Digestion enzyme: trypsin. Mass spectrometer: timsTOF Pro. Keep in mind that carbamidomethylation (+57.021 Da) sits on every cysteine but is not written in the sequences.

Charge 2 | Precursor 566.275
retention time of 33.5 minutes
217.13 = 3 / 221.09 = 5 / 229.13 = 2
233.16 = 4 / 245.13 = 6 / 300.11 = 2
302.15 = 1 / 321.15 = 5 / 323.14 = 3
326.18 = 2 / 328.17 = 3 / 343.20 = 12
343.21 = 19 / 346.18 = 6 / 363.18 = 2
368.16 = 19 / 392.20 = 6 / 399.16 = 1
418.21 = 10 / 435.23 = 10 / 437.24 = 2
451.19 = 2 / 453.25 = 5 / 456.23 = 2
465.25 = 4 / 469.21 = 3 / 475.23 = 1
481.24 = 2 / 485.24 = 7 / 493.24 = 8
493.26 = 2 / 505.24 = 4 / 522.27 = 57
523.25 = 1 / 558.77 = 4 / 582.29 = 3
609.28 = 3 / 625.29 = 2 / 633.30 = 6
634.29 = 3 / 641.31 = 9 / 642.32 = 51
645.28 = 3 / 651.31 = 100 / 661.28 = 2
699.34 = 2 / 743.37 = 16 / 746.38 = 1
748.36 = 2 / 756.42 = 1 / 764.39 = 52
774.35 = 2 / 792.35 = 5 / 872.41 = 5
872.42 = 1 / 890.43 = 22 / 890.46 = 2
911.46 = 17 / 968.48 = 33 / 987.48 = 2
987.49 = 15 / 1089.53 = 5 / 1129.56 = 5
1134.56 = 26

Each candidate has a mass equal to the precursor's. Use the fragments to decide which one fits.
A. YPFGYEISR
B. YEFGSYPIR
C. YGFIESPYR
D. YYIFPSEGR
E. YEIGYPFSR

C; YGFIESPYR. Matched b and y ions per candidate: 1 for A, 1 for B, 10 for C, 1 for D and 1 for E.

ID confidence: 0.99
Identified fragments:
| m/z | ion |
|---|---|
| 221.09 | b_2 |
| 321.15 | y_2-NH3 |
| 368.16 | b_3 |
| 418.21 | y_3-NH3 |
| 435.23 | y_3 |
| 453.25 | a_4 |
| 456.23 | y_7++ |
| 481.24 | b_4 |
| 505.24 | y_4-NH3 |
| 522.27 | y_4 |
| 633.30 | y_5-H2O |
| 634.29 | y_5-NH3 |
| 651.31 | y_5 |
| 746.38 | y_6-H2O |
| 764.39 | y_6 |
| 911.46 | y_7 |
| 968.48 | y_8 |